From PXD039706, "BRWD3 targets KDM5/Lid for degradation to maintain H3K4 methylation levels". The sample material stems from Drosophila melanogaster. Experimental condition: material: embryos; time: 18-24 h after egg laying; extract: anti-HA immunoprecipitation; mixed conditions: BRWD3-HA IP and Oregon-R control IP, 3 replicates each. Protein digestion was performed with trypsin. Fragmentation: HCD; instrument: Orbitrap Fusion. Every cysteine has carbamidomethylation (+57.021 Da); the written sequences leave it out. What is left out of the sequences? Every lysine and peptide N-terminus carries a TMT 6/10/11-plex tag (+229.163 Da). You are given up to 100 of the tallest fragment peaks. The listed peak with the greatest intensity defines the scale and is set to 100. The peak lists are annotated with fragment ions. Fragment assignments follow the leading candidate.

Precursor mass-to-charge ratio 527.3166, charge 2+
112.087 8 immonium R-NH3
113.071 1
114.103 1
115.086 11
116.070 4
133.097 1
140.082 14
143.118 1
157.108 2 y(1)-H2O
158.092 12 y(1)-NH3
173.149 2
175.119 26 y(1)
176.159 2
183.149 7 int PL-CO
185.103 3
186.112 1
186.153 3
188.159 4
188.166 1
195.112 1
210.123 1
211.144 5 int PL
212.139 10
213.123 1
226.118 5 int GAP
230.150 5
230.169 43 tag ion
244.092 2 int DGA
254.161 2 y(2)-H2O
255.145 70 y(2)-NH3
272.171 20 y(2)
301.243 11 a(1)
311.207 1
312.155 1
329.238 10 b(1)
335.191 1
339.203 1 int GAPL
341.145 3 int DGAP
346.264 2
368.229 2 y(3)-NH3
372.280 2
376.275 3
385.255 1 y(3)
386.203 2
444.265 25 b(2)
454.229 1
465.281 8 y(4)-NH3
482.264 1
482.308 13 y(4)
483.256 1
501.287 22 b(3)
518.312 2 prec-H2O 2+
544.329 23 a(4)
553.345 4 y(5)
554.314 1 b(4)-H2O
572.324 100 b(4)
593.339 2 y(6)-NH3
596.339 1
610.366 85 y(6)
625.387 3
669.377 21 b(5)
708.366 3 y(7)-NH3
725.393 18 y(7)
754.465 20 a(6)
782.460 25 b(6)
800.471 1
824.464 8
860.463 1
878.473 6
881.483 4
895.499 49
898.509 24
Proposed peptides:
  VDGAPLPR - 99%
Mods: only the fixed ones
Precursor mass error: +0.5 ppm
Bonds covered: 7 of 7
Neutral mass: 1052.619 Da
Residues the ladder does not order: none